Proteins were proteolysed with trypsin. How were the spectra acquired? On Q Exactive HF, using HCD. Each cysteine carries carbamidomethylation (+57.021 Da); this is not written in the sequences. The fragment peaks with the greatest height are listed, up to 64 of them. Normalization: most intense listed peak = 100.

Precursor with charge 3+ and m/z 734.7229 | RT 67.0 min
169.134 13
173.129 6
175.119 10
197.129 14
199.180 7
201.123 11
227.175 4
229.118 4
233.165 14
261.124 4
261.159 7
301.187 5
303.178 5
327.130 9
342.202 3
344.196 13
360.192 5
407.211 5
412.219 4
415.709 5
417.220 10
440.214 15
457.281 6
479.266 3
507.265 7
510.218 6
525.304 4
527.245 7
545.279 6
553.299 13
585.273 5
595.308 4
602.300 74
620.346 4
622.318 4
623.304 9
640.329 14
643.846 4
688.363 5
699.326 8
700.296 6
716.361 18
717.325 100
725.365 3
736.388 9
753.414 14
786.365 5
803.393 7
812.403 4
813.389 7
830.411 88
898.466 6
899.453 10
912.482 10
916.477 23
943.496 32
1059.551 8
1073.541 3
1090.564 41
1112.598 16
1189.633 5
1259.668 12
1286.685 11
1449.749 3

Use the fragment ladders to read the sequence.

Taking the precursor at m/z 734.7229 with its charge of 3+, we get a neutral mass of 2201.147 Da.

In the y series, reading runs from the C-terminus and begins at water plus a proton (19.018):
y1 175.119: +156.101 = R
y2 303.178: +128.059 = Q
y3 417.220: +114.042 = N
y4 545.279: +128.059 = Q
y5 602.300: +57.021 = G
y6 717.325: +115.025 = D
y7 830.411: +113.086 = L/I
y8 943.496: +113.085 = L/I
y9 1090.564: +147.068 = F
y10 1189.633: +99.069 = V
y11 1286.685: +97.052 = P
y12 1449.749: +163.064 = Y
Last y ion to whole peptide (MH+): 752.41 = an unread stretch

Series: b; read from: N-terminus; start: a proton (1.007):
b2 201.123: +200.116 = tentatively L/I + S, or T + V, order unknown
b(n) 527.245: +326.122 = a mass that would fit Y + Y
b(n) 640.329: +113.084 = L/I
b(n) 753.414: +113.085 = L/I
b(n) 916.477: +163.063 = Y
b(n) 1112.598: +196.121 = tentatively P + V, order unknown
b(n) 1259.668: +147.070 = F

These singly charged ions give only part of the sequence: <gap 200.116><gap 326.122>LLYPVFLLDGQNQR. L stands for leucine or isoleucine, which have the same mass.

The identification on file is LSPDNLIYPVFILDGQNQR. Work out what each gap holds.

LS accounts for the 200.116 gap (calc. 200.116).
PDN accounts for the 326.122 gap (calc. 326.123).
Calculated mass 2201.148 Da; observed 2201.147 Da.

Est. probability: 99%
Assignments:
m/z 169.134: int PV-CO
m/z 173.129: a2
m/z 175.119: y1
m/z 197.129: int PV
m/z 199.180: int LI-CO
m/z 201.123: b2
m/z 227.175: int LI
m/z 229.118: int LD
m/z 233.165: int FI-CO
m/z 261.124: int YP
m/z 261.159: int FI
m/z 303.178: y2
m/z 327.130: int PDN
m/z 342.202: int ILD
m/z 344.196: int PVF
m/z 360.192: int YPV
m/z 415.709: y7 2+
m/z 417.220: y3
m/z 440.214: int PDNL
m/z 457.281: int PVFI
m/z 510.218: b5-NH3
m/z 527.245: b5
m/z 545.279: y4
m/z 553.299: int PDNLI
m/z 585.273: y5-NH3
m/z 602.300: y5
m/z 622.318: b6-H2O
m/z 623.304: b6-NH3
m/z 640.329: b6
m/z 643.846: y11 2+
m/z 700.296: y6-NH3
m/z 716.361: int PDNLIY
m/z 717.325: y6
m/z 736.388: b7-NH3
m/z 753.414: b7
m/z 812.403: y7-H2O
m/z 813.389: y7-NH3
m/z 830.411: y7
m/z 898.466: b8-H2O
m/z 899.453: b8-NH3
m/z 916.477: b8
m/z 943.496: y8
m/z 1073.541: y9-NH3
m/z 1090.564: y9
m/z 1112.598: b10
m/z 1189.633: y10
m/z 1259.668: b11
m/z 1286.685: y11
m/z 1449.749: y12